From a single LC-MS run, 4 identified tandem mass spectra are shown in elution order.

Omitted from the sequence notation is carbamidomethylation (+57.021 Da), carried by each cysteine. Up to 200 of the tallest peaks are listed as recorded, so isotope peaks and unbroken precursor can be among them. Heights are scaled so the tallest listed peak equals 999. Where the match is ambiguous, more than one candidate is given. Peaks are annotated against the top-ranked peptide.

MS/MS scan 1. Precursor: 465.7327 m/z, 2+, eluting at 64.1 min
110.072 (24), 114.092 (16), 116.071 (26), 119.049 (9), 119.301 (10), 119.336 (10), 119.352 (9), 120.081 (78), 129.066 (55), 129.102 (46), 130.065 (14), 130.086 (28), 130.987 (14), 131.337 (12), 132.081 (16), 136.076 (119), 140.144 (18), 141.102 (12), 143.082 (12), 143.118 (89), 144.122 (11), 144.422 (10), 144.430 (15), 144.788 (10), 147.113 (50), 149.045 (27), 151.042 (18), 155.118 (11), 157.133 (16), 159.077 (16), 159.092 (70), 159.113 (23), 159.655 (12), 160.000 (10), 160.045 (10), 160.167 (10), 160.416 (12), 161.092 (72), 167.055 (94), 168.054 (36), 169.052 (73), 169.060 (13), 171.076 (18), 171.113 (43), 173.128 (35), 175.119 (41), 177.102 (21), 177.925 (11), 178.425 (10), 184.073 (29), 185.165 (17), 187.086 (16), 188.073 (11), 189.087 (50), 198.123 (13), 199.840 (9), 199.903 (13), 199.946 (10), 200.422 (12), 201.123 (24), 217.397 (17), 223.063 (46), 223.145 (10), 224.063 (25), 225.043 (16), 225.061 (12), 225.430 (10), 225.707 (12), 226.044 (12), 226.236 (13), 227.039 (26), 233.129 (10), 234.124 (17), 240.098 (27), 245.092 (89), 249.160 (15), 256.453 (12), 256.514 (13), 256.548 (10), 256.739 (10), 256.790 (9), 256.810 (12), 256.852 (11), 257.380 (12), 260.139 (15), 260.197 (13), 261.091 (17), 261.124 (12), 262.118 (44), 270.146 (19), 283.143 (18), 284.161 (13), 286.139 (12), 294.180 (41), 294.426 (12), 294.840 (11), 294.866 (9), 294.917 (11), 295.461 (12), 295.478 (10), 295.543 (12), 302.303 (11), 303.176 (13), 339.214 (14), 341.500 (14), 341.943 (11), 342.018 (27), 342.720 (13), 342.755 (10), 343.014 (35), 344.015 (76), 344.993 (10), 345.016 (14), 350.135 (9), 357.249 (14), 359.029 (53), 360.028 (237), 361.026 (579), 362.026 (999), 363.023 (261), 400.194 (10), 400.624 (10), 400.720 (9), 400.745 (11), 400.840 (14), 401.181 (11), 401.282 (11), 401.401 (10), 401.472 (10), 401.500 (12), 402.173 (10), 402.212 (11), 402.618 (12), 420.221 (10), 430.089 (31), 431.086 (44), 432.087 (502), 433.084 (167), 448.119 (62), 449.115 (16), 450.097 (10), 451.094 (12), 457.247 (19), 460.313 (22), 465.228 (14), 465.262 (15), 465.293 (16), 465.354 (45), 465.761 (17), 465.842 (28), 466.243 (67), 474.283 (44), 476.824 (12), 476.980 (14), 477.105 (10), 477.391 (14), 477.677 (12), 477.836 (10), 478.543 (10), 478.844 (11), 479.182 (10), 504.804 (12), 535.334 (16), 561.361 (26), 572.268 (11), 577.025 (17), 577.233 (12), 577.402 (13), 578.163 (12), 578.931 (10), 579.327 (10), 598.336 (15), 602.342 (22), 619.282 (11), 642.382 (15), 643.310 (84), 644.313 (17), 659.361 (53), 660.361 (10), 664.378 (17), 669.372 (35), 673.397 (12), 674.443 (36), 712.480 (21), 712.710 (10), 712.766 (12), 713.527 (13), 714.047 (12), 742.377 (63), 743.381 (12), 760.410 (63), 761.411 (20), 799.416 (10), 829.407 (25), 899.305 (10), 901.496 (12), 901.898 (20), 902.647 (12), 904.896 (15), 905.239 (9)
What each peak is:
| m/z | ion |
|---|---|
| 147.11 | y1 +K |
| 294.18 | y2 +F |
| 457.25 | y3 +Y |
| 572.27 | y4 +D |
| 643.31 | y5 +A |
| 742.38 | y6 +V |
| 829.41 | y7 +S |
| 189.09 | b2 +TS |
| 129.10 | y1-H2O |
| 130.09 | y1-NH3 |
| 171.08 | b2-H2O |
| 270.15 | b3-H2O |
| 161.09 | a2 |
| 120.08 | F immonium |
| 136.08 | Y immonium |
| 644.31 | y5 iso1 |
| 743.38 | y6 iso1 |
Suggested sequence: TSVADYFK 0.90

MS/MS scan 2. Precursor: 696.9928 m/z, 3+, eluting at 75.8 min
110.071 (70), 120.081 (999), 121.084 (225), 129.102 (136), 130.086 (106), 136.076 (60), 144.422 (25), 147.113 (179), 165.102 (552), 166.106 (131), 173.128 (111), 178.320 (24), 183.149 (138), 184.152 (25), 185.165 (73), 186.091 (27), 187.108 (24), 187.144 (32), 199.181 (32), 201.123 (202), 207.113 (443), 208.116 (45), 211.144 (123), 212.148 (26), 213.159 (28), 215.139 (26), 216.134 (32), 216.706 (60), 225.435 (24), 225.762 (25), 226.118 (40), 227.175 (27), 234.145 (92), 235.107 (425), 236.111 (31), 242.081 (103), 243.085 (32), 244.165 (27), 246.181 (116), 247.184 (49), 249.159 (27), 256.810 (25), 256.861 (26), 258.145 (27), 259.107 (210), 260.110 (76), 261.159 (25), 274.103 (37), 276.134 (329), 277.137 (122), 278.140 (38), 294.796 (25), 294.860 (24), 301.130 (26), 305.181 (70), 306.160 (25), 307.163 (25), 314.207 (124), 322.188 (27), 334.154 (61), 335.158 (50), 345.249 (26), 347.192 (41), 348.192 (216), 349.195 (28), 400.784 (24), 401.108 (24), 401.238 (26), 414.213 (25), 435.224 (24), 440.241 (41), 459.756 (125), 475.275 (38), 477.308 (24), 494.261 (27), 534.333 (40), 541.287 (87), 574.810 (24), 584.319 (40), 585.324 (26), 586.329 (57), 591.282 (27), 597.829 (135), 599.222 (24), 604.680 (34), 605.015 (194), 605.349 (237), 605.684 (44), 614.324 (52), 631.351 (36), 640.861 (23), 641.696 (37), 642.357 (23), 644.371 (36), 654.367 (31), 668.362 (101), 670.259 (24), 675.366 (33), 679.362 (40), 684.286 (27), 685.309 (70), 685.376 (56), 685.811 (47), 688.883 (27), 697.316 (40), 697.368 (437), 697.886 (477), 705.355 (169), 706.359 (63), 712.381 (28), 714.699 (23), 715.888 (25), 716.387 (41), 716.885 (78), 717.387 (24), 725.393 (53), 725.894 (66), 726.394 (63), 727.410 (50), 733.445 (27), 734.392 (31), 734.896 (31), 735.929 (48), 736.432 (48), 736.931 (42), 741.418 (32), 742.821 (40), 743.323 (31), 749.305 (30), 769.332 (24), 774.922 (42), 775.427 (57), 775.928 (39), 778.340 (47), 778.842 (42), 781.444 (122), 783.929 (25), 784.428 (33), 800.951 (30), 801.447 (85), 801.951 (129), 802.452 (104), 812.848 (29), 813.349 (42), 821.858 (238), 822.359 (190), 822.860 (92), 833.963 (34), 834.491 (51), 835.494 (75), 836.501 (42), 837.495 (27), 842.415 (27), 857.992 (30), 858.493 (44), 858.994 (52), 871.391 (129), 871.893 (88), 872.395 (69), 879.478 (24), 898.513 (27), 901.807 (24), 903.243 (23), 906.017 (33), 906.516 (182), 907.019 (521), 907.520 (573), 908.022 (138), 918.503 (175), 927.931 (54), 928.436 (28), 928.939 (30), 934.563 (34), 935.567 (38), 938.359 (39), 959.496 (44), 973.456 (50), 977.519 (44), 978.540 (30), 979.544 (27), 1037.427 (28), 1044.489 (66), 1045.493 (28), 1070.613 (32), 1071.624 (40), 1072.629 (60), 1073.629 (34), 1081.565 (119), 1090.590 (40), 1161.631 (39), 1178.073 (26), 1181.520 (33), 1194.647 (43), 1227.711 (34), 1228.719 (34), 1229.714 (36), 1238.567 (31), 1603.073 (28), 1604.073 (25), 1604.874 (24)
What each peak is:
| m/z | ion |
|---|---|
| 147.11 | y1 +K |
| 347.19 | y3 +AE |
| 494.26 | y4 +F |
| 705.36 | y6 +PN |
| 842.42 | y7 +H |
| 973.46 | y8 +M |
| 1044.49 | y9 +A |
| 591.28 | y10++ +H |
| 1238.57 | y11 +G |
| 685.31 | y12++ +M |
| 742.82 | y13++ +D |
| 778.34 | y14++ +A |
| 821.86 | y15++ +S |
| 871.39 | y16++ +V |
| 927.93 | y17++ +L |
| 235.11 | b2 +SF |
| 348.19 | b3 +L |
| 129.10 | y1-H2O |
| 130.09 | y1-NH3 |
| 258.15 | y2-H2O |
| 769.33 | y14-H2O++ |
| 812.85 | y15-H2O++ |
| 813.35 | y15-NH3++ |
| 207.11 | a2 |
| 274.10 | int. SAD |
| 110.07 | H immonium |
| 120.08 | F immonium |
| 121.08 | F immonium iso1 |
| 208.12 | a2 iso1 |
| 236.11 | b2 iso1 |
| 349.20 | b3 iso1 |
| 685.81 | y12++ iso1 |
| 706.36 | y6 iso1 |
| 743.32 | y13++ iso1 |
| 778.84 | y14++ iso1 |
| 822.36 | y15++ iso1 |
| 822.86 | y15++ iso2 |
| 871.89 | y16++ iso1 |
| 872.40 | y16++ iso2 |
| 928.44 | y17++ iso1 |
| 928.94 | y17++ iso2 |
| 1045.49 | y9 iso1 |
Suggested sequence: SFLVSADMGHAMHPNFAEK 0.99
Probably mixed in: SLLYHLSYIASK/2 at m/z 697.89, with b2 201.12, y2 234.15, y3 305.18, b3 314.21, b5 614.32, y6 668.36, b6 727.41, y7 781.44, y8 918.50, y9 1081.57, b9 1090.59, b10 1161.63, y10 1194.65

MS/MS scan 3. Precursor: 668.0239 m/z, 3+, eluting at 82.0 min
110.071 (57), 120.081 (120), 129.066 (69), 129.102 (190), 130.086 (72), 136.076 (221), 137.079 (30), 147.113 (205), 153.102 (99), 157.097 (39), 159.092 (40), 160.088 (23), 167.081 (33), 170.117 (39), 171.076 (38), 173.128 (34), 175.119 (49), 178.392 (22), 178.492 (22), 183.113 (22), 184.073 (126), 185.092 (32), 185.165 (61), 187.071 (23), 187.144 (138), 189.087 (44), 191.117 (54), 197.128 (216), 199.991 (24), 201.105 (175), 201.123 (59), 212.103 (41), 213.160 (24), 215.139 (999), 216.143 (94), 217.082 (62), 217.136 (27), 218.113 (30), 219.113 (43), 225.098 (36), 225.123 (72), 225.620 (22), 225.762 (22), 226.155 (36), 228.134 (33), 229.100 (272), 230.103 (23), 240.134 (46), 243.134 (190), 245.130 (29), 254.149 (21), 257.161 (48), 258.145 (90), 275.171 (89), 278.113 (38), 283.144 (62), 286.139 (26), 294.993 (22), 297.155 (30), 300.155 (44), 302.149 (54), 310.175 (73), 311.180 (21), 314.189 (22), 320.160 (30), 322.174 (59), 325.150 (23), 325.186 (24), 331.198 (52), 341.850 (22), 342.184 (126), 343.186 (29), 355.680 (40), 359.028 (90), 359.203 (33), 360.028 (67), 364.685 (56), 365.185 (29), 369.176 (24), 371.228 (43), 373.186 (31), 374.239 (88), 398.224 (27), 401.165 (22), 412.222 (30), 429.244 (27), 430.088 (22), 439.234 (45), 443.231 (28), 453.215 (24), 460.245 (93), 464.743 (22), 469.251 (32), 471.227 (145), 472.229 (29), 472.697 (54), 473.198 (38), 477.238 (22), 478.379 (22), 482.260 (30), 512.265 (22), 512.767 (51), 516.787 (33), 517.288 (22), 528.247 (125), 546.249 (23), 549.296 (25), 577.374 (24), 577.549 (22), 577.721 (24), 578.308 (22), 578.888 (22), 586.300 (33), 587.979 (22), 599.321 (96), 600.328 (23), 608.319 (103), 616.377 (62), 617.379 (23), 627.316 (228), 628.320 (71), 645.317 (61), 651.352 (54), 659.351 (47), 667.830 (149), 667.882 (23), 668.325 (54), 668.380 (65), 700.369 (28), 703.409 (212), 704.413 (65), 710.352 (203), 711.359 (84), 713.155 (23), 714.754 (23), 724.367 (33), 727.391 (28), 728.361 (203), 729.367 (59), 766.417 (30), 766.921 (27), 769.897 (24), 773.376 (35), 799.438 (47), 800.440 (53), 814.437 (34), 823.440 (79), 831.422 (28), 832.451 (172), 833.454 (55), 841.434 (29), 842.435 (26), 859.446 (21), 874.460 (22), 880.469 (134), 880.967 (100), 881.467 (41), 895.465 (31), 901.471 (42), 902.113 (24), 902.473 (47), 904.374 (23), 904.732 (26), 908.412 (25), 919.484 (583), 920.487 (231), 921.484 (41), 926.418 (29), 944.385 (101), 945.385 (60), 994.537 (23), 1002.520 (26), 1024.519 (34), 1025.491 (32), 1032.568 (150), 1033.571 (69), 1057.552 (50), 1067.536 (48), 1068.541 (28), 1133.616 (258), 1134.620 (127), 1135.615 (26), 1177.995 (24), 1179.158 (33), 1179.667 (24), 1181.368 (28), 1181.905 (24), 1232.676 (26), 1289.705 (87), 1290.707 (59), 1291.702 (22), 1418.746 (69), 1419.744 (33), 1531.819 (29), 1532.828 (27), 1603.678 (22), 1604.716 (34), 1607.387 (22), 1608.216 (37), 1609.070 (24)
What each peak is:
| m/z | ion |
|---|---|
| 147.11 | y1 +K |
| 275.17 | y2 +Q |
| 374.24 | y3 +V |
| 616.38 | y4 +K[GG] |
| 703.41 | y5 +S |
| 832.45 | y6 +E |
| 919.48 | y7 +S |
| 460.25 | y7++ |
| 1032.57 | y8 +I |
| 516.79 | y8++ |
| 1133.62 | y9 +T |
| 1232.68 | y10 +V |
| 1289.71 | y11 +G |
| 1418.75 | y12 +E |
| 1531.82 | y13 +L |
| 766.42 | y13++ |
| 880.47 | y15++ +PM |
| 243.13 | b2 +EI |
| 471.23 | b4 +PM |
| 129.10 | y1-H2O |
| 130.09 | y1-NH3 |
| 257.16 | y2-H2O |
| 258.15 | y2-NH3 |
| 814.44 | y6-H2O |
| 901.47 | y7-H2O |
| 225.12 | b2-H2O |
| 322.17 | b3-H2O |
| 453.22 | b4-H2O |
| 215.14 | a2 |
| 443.23 | a4 |
| 157.10 | int. GV |
| 173.13 | int. VT-CO |
| 183.11 | int. VT-H2O |
| 187.07 | int. EG |
| 189.09 | int. SE-CO |
| 201.11 | int. PM-CO |
| 201.12 | int. VT |
| 217.08 | int. SE |
| 217.14 | int. ML-CO |
| 228.13 | int. VQ |
| 229.10 | int. PM |
| 245.13 | int. ML |
| 286.14 | int. EGV |
| 300.16 | int. LEG |
| 342.18 | int. IPM |
| 371.23 | int. GVTI |
| 429.24 | int. SK[GG]V |
| 528.25 | int. PMLEG |
| 546.25 | int. SESK[GG] |
| 627.32 | int. PMLEGV |
| 216.14 | a2 iso1 |
| 230.10 | int. PM iso1 |
| 343.19 | int. IPM iso1 |
| 472.23 | b4 iso1 |
| 517.29 | y8++ iso1 |
| 617.38 | y4 iso1 |
| 628.32 | int. PMLEGV iso1 |
| 704.41 | y5 iso1 |
| 766.92 | y13++ iso1 |
| 833.45 | y6 iso1 |
| 880.97 | y15++ iso1 |
| 881.47 | y15++ iso2 |
| 902.47 | y7-H2O iso1 |
| 920.49 | y7 iso1 |
| 921.48 | y7 iso2 |
| 1033.57 | y8 iso1 |
| 1134.62 | y9 iso1 |
| 1135.62 | y9 iso2 |
| 1290.71 | y11 iso1 |
| 1291.70 | y11 iso2 |
| 1419.74 | y12 iso1 |
| 1532.83 | y13 iso1 |
Suggested sequence: EIPMLEGVTISESK[GG]VQK 0.99

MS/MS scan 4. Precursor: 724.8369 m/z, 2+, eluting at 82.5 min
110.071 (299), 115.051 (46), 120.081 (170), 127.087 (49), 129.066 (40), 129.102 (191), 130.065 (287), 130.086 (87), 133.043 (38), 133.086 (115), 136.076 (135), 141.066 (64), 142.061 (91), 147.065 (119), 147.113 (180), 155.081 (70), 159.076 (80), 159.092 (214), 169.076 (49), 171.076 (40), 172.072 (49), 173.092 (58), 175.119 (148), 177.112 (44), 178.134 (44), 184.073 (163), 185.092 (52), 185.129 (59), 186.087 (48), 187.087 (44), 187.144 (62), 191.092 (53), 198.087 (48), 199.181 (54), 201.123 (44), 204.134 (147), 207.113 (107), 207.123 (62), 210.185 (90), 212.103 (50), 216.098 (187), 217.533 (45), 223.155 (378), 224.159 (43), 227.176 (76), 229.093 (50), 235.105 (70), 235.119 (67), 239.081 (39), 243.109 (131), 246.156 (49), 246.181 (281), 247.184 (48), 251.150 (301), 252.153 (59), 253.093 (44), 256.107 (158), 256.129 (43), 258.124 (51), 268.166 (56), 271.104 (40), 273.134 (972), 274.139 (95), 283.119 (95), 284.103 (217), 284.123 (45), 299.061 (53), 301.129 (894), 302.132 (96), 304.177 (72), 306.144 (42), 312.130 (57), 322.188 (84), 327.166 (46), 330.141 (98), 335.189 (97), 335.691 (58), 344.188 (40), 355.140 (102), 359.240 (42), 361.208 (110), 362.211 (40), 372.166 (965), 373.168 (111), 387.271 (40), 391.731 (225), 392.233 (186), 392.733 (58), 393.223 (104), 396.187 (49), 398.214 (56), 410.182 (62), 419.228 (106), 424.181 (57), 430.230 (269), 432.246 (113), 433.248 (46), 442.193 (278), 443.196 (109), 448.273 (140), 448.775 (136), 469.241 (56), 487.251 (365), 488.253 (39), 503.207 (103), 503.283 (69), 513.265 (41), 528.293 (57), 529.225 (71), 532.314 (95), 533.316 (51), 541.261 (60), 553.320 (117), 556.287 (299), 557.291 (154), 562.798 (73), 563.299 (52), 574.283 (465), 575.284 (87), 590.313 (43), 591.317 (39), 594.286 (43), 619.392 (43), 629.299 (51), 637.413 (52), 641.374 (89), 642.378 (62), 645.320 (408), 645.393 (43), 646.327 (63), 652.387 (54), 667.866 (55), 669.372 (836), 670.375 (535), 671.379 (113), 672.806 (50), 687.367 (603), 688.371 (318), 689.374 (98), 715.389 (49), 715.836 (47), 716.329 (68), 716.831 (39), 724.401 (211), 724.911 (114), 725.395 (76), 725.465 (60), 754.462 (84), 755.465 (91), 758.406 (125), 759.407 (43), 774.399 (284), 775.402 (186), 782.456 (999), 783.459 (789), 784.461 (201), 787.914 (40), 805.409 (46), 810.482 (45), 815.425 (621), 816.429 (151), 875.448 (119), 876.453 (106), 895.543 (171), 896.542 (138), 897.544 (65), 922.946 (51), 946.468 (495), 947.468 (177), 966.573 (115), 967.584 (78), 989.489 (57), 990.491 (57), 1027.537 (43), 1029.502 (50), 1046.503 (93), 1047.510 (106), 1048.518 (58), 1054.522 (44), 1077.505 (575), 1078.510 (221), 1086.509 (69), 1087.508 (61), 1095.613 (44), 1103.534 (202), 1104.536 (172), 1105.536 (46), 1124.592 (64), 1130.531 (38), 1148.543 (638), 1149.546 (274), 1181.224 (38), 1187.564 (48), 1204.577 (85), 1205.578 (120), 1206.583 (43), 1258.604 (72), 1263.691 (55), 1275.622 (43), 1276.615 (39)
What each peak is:
| m/z | ion |
|---|---|
| 147.11 | y1 +K |
| 204.13 | y2 +G |
| 430.23 | y4 +PE |
| 487.25 | y5 +G |
| 574.28 | y6 +S |
| 645.32 | y7 +A |
| 758.41 | y8 +L |
| 815.43 | y9 +G |
| 946.47 | y10 +M |
| 1077.51 | y11 +M |
| 1148.54 | y12 +A |
| 301.13 | b2 +NW |
| 372.17 | b3 +A |
| 503.21 | b4 +M |
| 129.10 | y1-H2O |
| 130.09 | y1-NH3 |
| 469.24 | y5-H2O |
| 1130.53 | y12-H2O |
| 283.12 | b2-H2O |
| 284.10 | b2-NH3 |
| 355.14 | b3-NH3 |
| 273.13 | a2 |
| 715.84 | p-H2O++ |
| 716.33 | p-NH3++ |
| 127.09 | int. GP-CO |
| 141.07 | int. AS-H2O |
| 155.08 | int. GP |
| 159.08 | int. AS |
| 185.13 | int. LA |
| 198.09 | int. ASG-H2O |
| 216.10 | int. ASG |
| 258.12 | int. WA |
| 284.12 | int. GPE |
| 159.09 | W immonium |
| 274.14 | a2 iso1 |
| 302.13 | b2 iso1 |
| 373.17 | b3 iso1 |
| 488.25 | y5 iso1 |
| 575.28 | y6 iso1 |
| 646.33 | y7 iso1 |
| 716.83 | p-NH3++ iso1 |
| 759.41 | y8 iso1 |
| 816.43 | y9 iso1 |
| 947.47 | y10 iso1 |
| 1078.51 | y11 iso1 |
| 1149.55 | y12 iso1 |
Suggested sequence: NWAMMGLASGPEGK 0.99
Probably mixed in: HIAAYLLLATGGNTSPSAADVK/3 at m/z 724.05, with y2 246.18, b2 251.15, b3 322.19, y3 361.21, b4 393.22, y4 432.25, y5 503.28, b5 556.29, y6 590.31, b6 669.37, y7 687.37, y8 774.40, b7 782.46, y9 875.45, b8 895.54, b9 966.57, y10 989.49, y12 1103.53, y13 1204.58, y14 1275.62

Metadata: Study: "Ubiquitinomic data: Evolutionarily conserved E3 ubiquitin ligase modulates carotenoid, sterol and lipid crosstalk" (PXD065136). Sample from Phaffia rhodozyma. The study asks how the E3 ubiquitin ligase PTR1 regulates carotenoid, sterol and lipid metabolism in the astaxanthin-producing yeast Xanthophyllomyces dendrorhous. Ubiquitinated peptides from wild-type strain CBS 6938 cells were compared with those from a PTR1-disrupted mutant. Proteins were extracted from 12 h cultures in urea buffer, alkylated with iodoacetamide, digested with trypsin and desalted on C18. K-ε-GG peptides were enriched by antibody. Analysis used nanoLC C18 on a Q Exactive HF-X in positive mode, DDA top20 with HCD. The sample: strain: CBS 6938; material: cells; time: 12 h culture; extract: K-ε-GG ubiquitin remnant peptide enrichment. The protease here was trypsin. Acquired on Q Exactive HF-X with HCD.